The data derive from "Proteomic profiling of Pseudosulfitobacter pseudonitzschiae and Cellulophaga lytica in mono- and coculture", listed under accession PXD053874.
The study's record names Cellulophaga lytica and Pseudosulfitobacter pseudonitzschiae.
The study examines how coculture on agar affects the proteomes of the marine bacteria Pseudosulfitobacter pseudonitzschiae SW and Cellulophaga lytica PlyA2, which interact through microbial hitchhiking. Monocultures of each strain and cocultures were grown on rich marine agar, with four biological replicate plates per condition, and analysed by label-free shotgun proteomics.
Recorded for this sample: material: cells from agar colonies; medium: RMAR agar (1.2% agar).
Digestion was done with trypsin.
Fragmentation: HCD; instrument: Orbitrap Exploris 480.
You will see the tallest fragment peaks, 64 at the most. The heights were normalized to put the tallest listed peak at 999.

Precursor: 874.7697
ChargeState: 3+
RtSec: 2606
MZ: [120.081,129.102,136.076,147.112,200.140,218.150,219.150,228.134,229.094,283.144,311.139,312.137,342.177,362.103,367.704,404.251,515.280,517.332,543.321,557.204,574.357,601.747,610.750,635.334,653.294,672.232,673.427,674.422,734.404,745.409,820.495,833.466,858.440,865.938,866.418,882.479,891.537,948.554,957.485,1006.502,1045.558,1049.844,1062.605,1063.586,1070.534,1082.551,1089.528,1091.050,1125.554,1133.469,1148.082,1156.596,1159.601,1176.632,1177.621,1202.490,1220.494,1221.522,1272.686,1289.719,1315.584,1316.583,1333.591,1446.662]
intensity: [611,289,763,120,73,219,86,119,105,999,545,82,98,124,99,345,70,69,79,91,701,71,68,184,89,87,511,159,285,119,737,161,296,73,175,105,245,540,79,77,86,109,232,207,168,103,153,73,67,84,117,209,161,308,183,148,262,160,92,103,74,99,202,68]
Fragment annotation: a2 (283.14); immonium Y (136.08); y8 (820.50); y6 (574.36); immonium F (120.08); b2 (311.14); y10 (948.55); y7 (673.43); y4 (404.25); y12 (1176.63); y1-H2O (129.10); b10 (1220.49); y9 (891.54); y11 (1062.61); y2 (218.15); y22++ (1156.60); b11 (1333.59); y12-NH3 (1159.60); b10-H2O (1202.49); int. MDD (362.10); y1 (147.11); int. LN (228.13); y15++ (745.41); y22-NH3++ (1148.08); int. NN (229.09); y13 (1289.72); y21-NH3++ (1082.55); b11-H2O iso1 (1316.58); int. LNN (342.18); y13-NH3 (1272.69); b4 (557.20); b5 (672.23); y11-NH3 (1045.56); b9 (1133.47); b11-H2O (1315.58); y21++ (1091.05); y2-H2O (200.14); b10-H2O++ (601.75); y5 (517.33); b12 (1446.66); b10++ (610.75)
Sequences that fit:
- YFMDDFKGESILNNGAFVGISVAK 99%
Error: +1.4 ppm | Intensity explained: 76% | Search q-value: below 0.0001
Probable co-eluting peptide: HGVPPFVVFQDPSIDDMALKYPTSMEDMLNIHGVGEGKAK (5+, m/z 874.84): b6 (635.33); b7 (734.40); b8 (833.47); y9 (882.48)